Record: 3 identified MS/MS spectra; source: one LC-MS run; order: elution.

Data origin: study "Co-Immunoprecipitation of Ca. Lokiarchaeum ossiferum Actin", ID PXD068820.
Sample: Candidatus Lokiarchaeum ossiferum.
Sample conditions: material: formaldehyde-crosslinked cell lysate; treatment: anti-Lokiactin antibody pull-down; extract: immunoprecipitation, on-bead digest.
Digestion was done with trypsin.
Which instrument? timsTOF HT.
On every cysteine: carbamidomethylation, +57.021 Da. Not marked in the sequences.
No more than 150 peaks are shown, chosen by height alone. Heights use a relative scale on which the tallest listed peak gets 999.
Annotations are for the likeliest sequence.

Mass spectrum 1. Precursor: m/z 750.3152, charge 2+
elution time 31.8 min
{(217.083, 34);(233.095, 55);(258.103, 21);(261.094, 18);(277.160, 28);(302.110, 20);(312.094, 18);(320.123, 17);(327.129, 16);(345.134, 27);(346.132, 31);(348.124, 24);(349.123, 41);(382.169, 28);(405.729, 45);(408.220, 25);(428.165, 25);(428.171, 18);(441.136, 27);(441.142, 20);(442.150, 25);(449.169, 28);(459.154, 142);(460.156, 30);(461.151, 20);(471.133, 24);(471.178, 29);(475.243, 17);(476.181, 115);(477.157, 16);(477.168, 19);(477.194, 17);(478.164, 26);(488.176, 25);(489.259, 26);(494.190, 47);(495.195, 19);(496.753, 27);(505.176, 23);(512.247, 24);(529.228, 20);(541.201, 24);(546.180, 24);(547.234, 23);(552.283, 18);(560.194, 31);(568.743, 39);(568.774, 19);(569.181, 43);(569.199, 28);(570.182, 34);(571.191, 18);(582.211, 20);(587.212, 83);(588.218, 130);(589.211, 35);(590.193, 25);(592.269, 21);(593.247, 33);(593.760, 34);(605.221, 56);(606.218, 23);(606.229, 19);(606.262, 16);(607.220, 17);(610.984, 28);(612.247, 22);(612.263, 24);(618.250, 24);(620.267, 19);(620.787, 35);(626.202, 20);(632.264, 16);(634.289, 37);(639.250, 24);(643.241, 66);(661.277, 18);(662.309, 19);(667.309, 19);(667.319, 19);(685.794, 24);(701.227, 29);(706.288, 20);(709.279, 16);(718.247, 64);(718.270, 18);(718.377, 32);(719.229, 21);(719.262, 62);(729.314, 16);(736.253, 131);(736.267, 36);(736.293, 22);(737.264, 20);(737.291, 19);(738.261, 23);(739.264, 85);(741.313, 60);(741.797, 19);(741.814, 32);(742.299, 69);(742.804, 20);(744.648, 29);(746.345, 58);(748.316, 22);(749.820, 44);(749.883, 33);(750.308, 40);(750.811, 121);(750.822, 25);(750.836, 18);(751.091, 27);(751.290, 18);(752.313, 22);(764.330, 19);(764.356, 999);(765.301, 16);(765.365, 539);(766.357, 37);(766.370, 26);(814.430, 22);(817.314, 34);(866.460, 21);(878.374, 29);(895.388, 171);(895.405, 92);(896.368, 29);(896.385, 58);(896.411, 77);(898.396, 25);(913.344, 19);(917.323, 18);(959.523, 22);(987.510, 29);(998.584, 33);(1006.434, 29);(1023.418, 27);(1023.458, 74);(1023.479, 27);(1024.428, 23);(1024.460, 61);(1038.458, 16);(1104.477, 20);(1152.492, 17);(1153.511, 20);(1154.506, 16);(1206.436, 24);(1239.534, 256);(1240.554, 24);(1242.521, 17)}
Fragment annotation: 408.220 y3 +NFK; 552.283 y5 +GS; 667.309 y6 +D; 764.356 y7 +P; 895.405 y8 +M; 1023.458 y9 +Q; 1152.492 y10 +E; 1239.534 y11 +S; 620.267 y11++; 685.794 y12++ +M; 261.094 b2 +EM; 348.124 b3 +S; 477.168 b4 +E; 605.221 b5 +Q; 736.267 b6 +M; 1206.436 b11; 277.160 y2-NH3; 746.345 y7-H2O; 878.374 y8-NH3; 1006.434 y9-NH3; 459.154 b4-H2O; 587.212 b5-H2O; 718.247 b6-H2O; 719.229 b6-NH3; 233.095 a2; 320.123 a3; 449.169 a4; 741.313 precursor-H2O++; 741.797 precursor-NH3++; 750.308 precursor++; 217.083 internal-SE; 476.181 internal-MSEQ; 618.250 internal-PDGSNF; 460.156 b4-H2O 13C; 606.229 b5 13C; 737.264 b6 13C; 741.814 precursor-H2O++ 13C; 765.365 y7 13C; 766.370 y7 13C2; 896.411 y8 13C; 1024.460 y9 13C
Possible sequences: {"EMSEQMPDGSNFK": "99%"}
Mods: none; Error: +6.0 ppm; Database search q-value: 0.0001; Protein match: Elongation factor 2 (NEF87_001175, A0ABY6HN09); Species: Candidatus Lokiarchaeum; Order not shown by the fragments: G9-S10, F12-K13

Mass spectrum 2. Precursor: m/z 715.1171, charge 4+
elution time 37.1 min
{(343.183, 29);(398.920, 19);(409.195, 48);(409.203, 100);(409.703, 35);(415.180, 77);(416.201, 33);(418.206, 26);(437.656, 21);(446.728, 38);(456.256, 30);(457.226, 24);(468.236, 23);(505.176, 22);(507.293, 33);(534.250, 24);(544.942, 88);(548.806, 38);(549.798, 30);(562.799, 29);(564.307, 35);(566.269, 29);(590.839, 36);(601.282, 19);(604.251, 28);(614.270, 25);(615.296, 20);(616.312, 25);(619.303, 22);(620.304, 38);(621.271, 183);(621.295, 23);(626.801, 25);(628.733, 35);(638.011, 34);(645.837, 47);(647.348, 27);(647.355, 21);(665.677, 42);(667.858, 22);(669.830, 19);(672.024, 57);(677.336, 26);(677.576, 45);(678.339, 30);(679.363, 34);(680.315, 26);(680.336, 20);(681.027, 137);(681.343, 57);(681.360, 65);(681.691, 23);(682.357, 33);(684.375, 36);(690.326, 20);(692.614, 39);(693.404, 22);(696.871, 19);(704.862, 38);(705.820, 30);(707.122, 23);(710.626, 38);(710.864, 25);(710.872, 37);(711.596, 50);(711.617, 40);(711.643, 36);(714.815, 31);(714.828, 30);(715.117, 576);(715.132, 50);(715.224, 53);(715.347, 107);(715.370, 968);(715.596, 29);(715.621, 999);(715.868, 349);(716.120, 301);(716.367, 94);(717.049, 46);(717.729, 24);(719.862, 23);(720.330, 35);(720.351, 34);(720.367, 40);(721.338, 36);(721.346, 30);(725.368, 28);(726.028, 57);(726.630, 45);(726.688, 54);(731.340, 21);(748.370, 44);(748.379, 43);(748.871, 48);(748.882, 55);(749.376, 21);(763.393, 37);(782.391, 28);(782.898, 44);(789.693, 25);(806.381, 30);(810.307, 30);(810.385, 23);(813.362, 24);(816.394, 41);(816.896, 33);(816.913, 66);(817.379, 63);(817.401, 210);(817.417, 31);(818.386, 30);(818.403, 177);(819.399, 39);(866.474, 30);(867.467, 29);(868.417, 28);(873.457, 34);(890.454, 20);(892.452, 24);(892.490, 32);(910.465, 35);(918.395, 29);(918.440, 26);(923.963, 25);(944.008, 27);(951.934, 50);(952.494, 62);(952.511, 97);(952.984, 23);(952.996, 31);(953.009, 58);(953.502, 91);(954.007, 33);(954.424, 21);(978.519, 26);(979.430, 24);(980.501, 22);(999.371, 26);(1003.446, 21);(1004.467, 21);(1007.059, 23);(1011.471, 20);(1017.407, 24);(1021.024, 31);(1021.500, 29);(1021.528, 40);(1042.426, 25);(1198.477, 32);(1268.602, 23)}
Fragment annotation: 621.271 y6; 720.351 y7 +V; 817.401 y8 +P; 409.203 y8++; 1011.471 y10 +GH; 719.862 y15++; 748.379 y16++ +G; 816.913 y17++ +H; 544.942 y17+++; 456.256 b8++; 782.391 b15++; 867.467 b17++ +IG; 952.511 b19++ +LG; 1021.024 b20++ +H; 681.027 b20+++; 604.251 y6-NH3; 944.008 b19-NH3++; 710.626 precursor-H2O++++; 710.864 precursor-NH3++++; 715.117 precursor++++; 409.703 y8++ 13C; 681.360 b20+++ 13C; 681.691 b20+++ 13C2; 710.872 precursor-H2O++++ 13C; 720.367 y15++ 13C; 748.882 y16++ 13C; 782.898 b15++ 13C; 817.417 y17++ 13C; 818.403 y8 13C; 953.009 b19++ 13C; 1021.528 b20++ 13C
Possible sequences: {"ELGLNREVTNVHGSGIGLGHPVGCTGAR": "90%"}
Mods: only the fixed ones; Error: -0.7 ppm; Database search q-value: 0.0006; Protein match: 3-ketoacyl-CoA thiolase (NEF87_001581, A0ABY6HP46); Species: Candidatus Lokiarchaeum; Order not shown by the fragments: E1-V8, T9-V11, S14-G15, I16-G17, G23-R28

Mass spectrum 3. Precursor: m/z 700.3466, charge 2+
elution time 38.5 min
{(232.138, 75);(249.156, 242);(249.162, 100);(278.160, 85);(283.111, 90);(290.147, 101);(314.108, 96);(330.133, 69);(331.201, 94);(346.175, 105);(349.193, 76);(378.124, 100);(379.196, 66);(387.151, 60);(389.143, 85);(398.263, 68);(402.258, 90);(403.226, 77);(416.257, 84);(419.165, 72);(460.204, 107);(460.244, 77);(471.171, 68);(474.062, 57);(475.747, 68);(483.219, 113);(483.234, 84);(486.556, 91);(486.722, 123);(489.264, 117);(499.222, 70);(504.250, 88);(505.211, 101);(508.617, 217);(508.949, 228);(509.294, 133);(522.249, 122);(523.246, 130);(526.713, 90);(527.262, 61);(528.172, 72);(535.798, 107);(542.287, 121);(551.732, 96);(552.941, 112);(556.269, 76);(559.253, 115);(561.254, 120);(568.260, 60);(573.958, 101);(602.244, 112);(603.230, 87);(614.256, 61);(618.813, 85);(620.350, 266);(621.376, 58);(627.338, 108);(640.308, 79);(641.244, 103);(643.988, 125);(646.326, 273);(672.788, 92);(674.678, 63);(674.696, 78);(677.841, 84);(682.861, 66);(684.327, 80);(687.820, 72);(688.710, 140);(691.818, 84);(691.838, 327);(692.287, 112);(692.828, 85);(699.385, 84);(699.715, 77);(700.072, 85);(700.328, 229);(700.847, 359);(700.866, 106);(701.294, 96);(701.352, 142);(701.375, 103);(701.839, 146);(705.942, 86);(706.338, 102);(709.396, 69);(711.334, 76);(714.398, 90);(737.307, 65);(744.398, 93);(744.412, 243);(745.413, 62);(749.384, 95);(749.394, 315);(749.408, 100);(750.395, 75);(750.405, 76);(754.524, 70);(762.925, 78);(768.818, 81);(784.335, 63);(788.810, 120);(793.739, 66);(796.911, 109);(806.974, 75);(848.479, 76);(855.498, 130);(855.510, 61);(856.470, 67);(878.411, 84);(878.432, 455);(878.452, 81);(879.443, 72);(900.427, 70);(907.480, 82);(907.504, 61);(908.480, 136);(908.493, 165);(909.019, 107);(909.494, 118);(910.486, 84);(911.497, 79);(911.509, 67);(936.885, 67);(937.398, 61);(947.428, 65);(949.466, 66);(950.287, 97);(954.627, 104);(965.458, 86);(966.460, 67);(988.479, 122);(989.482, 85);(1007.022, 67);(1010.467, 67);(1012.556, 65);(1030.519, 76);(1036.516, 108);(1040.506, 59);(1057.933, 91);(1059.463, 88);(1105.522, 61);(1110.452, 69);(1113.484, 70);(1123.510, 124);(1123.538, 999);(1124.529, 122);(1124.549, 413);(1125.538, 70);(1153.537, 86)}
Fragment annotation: 416.257 y3 +QIR; 620.350 y5 +GF; 749.394 y6 +E; 878.432 y7 +E; 949.466 y8 +A; 1036.516 y9 +S; 1123.538 y10 +S; 618.813 y11++ +I; 522.249 b5; 1105.522 y10-H2O; 346.175 b3-H2O; 504.250 b5-H2O; 249.162 a2; 691.838 precursor-NH3++; 387.151 internal-AEEG; 750.395 y6 13C; 879.443 y7 13C; 1124.549 y10 13C
Possible sequences: {"YISSAEEGFQIR": "99%"}
Mods: none; Error: +0.5 ppm; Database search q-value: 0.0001; Protein match: PhzF family phenazine biosynthesis protein (NEF87_003859, A0ABY6HVN8); Species: Candidatus Lokiarchaeum; Order not shown by the fragments: G8-F9, Q10-R12